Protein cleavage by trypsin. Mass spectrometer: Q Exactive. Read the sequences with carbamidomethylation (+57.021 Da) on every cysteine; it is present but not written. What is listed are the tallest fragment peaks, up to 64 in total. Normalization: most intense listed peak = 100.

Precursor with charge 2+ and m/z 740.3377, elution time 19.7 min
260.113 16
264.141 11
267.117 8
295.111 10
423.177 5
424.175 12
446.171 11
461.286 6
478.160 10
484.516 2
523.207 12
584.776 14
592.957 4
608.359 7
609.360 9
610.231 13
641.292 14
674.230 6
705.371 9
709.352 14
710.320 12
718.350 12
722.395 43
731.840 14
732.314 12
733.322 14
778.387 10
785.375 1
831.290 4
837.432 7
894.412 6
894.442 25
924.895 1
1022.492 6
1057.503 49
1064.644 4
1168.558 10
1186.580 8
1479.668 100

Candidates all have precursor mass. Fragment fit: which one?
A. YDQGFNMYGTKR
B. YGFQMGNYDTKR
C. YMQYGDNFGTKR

C, namely YMQYGDNFGTKR.

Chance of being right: 99%
Identified fragments:
m/z 267.117: a2+
m/z 295.111: b2+
m/z 423.177: b3+
m/z 461.286: y4+
m/z 584.776: y10-NH3++
m/z 608.359: y5+
m/z 705.371: y6-NH3+
m/z 722.395: y6+
m/z 837.432: y7+
m/z 894.442: y8+
m/z 1057.503: y9+
m/z 1168.558: y10-NH3+
m/z 1479.668: precursor+